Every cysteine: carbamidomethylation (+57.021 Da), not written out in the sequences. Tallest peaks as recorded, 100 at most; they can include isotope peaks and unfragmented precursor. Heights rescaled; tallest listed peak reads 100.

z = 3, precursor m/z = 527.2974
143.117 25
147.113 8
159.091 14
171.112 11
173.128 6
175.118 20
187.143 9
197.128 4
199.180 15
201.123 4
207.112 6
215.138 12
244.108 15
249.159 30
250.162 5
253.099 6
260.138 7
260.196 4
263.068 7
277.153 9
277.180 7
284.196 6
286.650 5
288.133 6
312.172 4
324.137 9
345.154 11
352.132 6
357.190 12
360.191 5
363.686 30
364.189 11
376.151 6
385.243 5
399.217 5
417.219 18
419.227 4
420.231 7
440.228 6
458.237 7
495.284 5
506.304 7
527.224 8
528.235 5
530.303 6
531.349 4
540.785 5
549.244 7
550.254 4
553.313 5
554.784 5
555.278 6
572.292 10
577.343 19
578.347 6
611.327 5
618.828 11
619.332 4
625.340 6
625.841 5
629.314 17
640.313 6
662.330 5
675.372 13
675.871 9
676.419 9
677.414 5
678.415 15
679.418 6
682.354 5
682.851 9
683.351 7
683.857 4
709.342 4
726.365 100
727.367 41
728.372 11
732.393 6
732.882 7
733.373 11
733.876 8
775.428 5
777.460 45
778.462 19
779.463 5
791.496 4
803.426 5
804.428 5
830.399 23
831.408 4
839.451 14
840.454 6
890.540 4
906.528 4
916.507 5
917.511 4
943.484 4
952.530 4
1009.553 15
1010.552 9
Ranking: {"GIITWGLLPGPYHR": "secure, 99%"}
Mods: none | Elemental formula: C76H114N20O17 | Precursor error: +2.1 ppm | Share of listed intensity explained: 40% | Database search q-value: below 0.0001 | Species: Homo sapiens | Observed mass: 1578.870 Da | Order not fixed by the main ion series: G1-I2, P11-H13
What each peak is: 143.12: a2, 159.09: immonium W, 171.11: b2, 175.12: y1, 284.20: b3, 286.65: y4++, 345.15: int. TWG, 357.19: int. WGL, 363.69: y6++, 364.19: y6++ isotope, 385.24: b4, 420.23: y7++, 458.24: int. ITWG, 553.31: b5-H2O, 572.29: y4, 629.31: y5, 709.34: y6-NH3, 726.37: y6, 727.37: y6 isotope, 728.37: y6 2nd isotope, 839.45: y7, 840.45: y7 isotope, 952.53: y8, 1009.55: y9, 1010.55: y9 isotope
Looks chimeric with: YLTVAAIFR/2 at m/z 527.31, with 277.15: b2, 506.30: y4, 577.34: y5, 777.46: y7, 890.54: y8

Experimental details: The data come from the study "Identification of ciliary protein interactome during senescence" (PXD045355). The sample was prepared from Homo sapiens. Recorded for this sample: strain: RPTEC/TERT1; material: renal proximal tubular epithelial cells; genotype: APEX2 only; extract: streptavidin enrichment of biotinylated proteins. The peptides come from proteins digested with trypsin. Measurements were performed with Q Exactive as the instrument.